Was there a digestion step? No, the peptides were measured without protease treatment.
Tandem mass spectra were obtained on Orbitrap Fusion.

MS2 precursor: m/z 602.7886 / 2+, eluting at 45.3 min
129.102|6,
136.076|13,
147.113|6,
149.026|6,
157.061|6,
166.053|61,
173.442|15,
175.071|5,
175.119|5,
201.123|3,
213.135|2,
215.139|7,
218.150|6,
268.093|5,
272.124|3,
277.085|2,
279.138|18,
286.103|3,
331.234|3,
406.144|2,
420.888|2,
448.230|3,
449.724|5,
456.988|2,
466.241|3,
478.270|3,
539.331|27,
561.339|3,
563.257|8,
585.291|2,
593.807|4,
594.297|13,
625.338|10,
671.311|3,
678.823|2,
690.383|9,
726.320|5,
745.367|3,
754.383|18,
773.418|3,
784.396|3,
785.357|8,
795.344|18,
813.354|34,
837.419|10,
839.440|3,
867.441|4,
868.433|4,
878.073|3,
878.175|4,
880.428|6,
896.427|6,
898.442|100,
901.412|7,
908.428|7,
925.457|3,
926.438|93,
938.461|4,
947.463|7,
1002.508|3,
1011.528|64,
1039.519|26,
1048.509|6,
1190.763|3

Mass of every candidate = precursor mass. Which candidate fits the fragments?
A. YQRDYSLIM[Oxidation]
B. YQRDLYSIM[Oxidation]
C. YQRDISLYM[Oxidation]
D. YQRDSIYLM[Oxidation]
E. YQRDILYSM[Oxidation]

(A)
Counting the matched b and y ions gives 8 for A, 6 for B, 4 for C, 6 for D and 4 for E.

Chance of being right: 0.99
Matched peaks:
* 136.076 = imm. Y
* 166.053 = y1
* 201.123 = internal SL
* 215.139 = y2-CH4SO
* 279.138 = y2
* 448.230 = b3
* 563.257 = b4
* 726.320 = b5
* 785.357 = a6
* 795.344 = b6-H2O
* 813.354 = b6
* 896.427 = y7-NH3
* 898.442 = a7
* 908.428 = b7-H2O
* 926.438 = b7
* 1011.528 = a8
* 1039.519 = b8